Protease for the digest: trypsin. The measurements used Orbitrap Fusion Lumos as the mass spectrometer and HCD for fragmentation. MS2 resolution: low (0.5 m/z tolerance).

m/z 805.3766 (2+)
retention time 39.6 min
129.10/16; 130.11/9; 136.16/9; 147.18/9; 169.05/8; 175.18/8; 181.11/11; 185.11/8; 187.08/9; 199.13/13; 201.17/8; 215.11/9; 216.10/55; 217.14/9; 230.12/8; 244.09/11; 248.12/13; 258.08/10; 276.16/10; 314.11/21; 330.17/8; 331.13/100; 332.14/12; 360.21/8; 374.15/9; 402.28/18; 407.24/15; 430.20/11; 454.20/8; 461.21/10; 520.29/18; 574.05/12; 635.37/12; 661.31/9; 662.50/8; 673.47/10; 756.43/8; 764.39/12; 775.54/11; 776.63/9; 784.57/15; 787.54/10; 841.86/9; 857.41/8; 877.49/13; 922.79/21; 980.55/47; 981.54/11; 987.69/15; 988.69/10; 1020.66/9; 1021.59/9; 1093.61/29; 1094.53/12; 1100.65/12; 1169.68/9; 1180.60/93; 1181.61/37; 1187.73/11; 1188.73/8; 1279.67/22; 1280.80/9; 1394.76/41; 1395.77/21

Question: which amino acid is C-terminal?
K = lysine.

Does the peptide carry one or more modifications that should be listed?
Negative.

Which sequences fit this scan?
SQDVSLCLEDIMEK
Probability correct: 0.99

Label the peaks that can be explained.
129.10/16 y1-H2O; 130.11/9 ?; 136.16/9 ?; 147.18/9 y1; 169.05/8 ?; 175.18/8 ?; 181.11/11 ?; 185.11/8 ?; 187.08/9 ?; 199.13/13 b2-NH3; 201.17/8 ?; 215.11/9 ?; 216.10/55 b2; 217.14/9 ?; 230.12/8 ?; 244.09/11 ?; 248.12/13 ?; 258.08/10 ?; 276.16/10 y2; 314.11/21 b3-NH3; 330.17/8 ?; 331.13/100 b3; 332.14/12 ?; 360.21/8 ?; 374.15/9 ?; 402.28/18 a4; 407.24/15 y3; 430.20/11 b4; 454.20/8 ?; 461.21/10 ?; 520.29/18 y4; 574.05/12 ?; 635.37/12 y5; 661.31/9 ?; 662.50/8 ?; 673.47/10 ?; 756.43/8 ?; 764.39/12 y6; 775.54/11 ?; 776.63/9 ?; 784.57/15 ?; 787.54/10 ?; 841.86/9 ?; 857.41/8 ?; 877.49/13 y7; 922.79/21 ?; 980.55/47 y8; 981.54/11 y8 13C; 987.69/15 ?; 988.69/10 ?; 1020.66/9 ?; 1021.59/9 ?; 1093.61/29 y9; 1094.53/12 y9 13C; 1100.65/12 ?; 1169.68/9 ?; 1180.60/93 y10; 1181.61/37 y10 13C; 1187.73/11 ?; 1188.73/8 ?; 1279.67/22 y11; 1280.80/9 y11 13C; 1394.76/41 y12; 1395.77/21 y12 13C

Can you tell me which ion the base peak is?
For m/z 331.13, the assignment is b3: the first 3 residues (SQD), charge 1+.

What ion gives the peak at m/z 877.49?
Peak m/z 877.49 -> y7: the last 7 residues (LEDIMEK), charge 1+.

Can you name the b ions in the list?
b2, b3 and b4.

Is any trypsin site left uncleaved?
No.